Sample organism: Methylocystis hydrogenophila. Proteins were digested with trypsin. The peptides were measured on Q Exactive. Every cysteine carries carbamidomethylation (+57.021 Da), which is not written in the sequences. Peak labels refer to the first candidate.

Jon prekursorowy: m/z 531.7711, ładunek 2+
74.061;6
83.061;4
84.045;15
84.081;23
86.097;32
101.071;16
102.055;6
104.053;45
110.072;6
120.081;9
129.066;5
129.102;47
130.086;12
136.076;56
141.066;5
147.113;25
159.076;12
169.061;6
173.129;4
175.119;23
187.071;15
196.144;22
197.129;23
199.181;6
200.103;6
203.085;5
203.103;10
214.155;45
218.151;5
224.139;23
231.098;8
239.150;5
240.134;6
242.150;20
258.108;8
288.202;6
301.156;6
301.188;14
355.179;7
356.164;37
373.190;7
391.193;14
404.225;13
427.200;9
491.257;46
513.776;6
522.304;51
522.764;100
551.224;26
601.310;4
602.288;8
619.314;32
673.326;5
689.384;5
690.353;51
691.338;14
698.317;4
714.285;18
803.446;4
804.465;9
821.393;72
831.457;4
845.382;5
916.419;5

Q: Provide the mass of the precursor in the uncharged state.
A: Result 1061.528 Da; calc: (m/z − 1.00728) × 2.

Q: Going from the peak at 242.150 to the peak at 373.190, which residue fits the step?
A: Difference 131.040, in line with methionine (M) (residue mass 131.040).

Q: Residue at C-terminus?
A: That is arginine (R).

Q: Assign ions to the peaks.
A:
74.061,imm(T)
84.045,imm(Q-NH3)
86.097,imm(L/I)
101.071,a_1
104.053,imm(M)
141.066,int GT-H2O
159.076,int GT
175.119,y_1
200.103,int AQ
203.085,int MA
214.155,a_2
224.139,b_2-H2O
242.150,b_2
301.156,y_6-H2O++
355.179,b_3-H2O
356.164,b_3-NH3
373.190,b_3
404.225,y_4
427.200,b_4-NH3
491.257,y_5
522.764,parent-H2O++
601.310,y_6-H2O
602.288,y_6-NH3
619.314,y_6
673.326,y_7-NH3
690.353,y_7
821.393,y_8

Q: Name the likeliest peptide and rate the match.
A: QLMAQSGTAR (secure, 99%)